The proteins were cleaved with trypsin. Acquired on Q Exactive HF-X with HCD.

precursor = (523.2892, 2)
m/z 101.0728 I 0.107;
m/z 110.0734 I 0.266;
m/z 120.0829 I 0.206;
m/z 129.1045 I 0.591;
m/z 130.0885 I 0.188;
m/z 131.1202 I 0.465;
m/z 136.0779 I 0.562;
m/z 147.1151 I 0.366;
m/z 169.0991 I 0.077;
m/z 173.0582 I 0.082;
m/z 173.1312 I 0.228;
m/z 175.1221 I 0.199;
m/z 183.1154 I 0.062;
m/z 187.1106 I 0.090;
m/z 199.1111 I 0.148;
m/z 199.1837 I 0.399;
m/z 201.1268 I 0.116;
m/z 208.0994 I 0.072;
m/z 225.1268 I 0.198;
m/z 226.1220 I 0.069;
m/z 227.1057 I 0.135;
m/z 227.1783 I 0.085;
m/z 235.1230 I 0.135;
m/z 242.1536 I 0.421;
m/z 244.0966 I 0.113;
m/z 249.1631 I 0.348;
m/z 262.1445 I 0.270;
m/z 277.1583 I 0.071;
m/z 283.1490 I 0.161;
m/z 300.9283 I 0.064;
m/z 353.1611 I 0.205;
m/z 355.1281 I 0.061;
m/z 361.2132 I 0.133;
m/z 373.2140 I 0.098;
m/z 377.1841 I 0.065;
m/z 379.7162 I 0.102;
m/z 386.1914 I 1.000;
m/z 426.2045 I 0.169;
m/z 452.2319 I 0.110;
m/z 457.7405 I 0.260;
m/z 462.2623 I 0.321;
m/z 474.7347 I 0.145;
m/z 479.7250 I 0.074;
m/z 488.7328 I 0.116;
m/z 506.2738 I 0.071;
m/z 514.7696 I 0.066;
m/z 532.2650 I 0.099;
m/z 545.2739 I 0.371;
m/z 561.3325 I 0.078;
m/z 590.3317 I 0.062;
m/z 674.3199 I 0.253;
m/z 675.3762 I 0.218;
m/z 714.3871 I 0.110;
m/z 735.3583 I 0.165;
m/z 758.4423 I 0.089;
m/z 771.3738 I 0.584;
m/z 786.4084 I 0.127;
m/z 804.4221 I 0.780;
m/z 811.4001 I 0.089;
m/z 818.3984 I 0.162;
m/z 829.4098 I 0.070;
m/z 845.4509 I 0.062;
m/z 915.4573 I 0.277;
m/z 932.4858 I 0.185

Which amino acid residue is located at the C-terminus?
The residue is lysine (K).

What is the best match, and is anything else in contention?
LQENVTVDK 99%

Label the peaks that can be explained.
immonium Q = 101.07; y1-H2O = 129.10; y1-NH3 = 130.09; y1 = 147.12; b2-NH3 = 225.13; b2 = 242.15; y2 = 262.14; y3 = 361.21; y8-H2O++ = 457.74; y4 = 462.26; precursor-NH3++ = 514.77; y5 = 561.33; y6 = 675.38; y7-H2O = 786.41; y7 = 804.42; y8-NH3 = 915.46; y8 = 932.49

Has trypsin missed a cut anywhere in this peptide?
No site was missed.